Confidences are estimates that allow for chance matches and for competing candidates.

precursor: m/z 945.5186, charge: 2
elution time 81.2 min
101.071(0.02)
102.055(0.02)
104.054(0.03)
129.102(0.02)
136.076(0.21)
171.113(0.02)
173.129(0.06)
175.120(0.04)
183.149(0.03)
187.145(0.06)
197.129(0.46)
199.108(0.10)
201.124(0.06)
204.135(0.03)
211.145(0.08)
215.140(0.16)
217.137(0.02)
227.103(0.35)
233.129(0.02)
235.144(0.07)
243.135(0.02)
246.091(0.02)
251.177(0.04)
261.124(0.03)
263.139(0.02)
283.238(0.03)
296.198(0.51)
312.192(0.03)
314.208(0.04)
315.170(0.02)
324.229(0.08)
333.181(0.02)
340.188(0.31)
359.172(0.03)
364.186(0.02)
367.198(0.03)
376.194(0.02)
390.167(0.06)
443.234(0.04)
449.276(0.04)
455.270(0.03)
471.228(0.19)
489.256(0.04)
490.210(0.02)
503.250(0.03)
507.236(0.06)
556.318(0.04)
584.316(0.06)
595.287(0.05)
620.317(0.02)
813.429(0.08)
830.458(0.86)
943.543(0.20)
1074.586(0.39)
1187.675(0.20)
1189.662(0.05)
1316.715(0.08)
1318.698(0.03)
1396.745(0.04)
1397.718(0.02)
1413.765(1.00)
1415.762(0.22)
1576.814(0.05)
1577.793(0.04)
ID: ITVYPEIMIPLIMNSR (prob. 0.99)
PTMs: none | Explained intensity: 89% | Measured neutral mass: 1889.023 Da | Stretches of unproven order: I1-T2, P10-L11, N14-S15
Fragment ions:
| m/z | ion |
|---|---|
| 102.055 | Imm-E |
| 104.054 | Imm-M |
| 136.076 | Imm-Y |
| 173.129 | internal TV-CO |
| 175.120 | y1 |
| 183.149 | internal IP-CO |
| 187.145 | a2 |
| 197.129 | b2-H2O |
| 199.108 | internal PE-CO |
| 201.124 | internal TV |
| 211.145 | internal IP |
| 215.140 | b2 |
| 227.103 | internal PE |
| 233.129 | internal YP-CO |
| 235.144 | internal VY-CO |
| 243.135 | internal EI |
| 246.091 | internal MN |
| 261.124 | internal YP |
| 263.139 | internal VY |
| 296.198 | b3-H2O |
| 314.208 | b3 |
| 324.229 | internal IPL |
| 340.188 | internal PEI |
| 359.172 | y3-NH3 |
| 364.186 | internal TVY |
| 376.194 | y3 |
| 390.167 | internal YPE |
| 455.270 | internal IMIP |
| 471.228 | internal PEIM |
| 490.210 | y4-NH3 |
| 503.250 | internal YPEI |
| 507.236 | y4 |
| 556.318 | b5-H2O |
| 584.316 | internal PEIMI |
| 620.317 | y5 |
| 813.429 | y7-NH3 |
| 830.458 | y7 |
| 943.543 | y8 |
| 1074.586 | y9 |
| 1187.675 | y10 |
| 1316.715 | y11 |
| 1396.745 | y12-NH3 |
| 1413.765 | y12 |
| 1576.814 | y13 |

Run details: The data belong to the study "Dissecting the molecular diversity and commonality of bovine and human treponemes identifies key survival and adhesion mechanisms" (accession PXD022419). Conditions of this sample: material: cell pellet. The digesting enzyme was trypsin. Instrument = Q Exactive.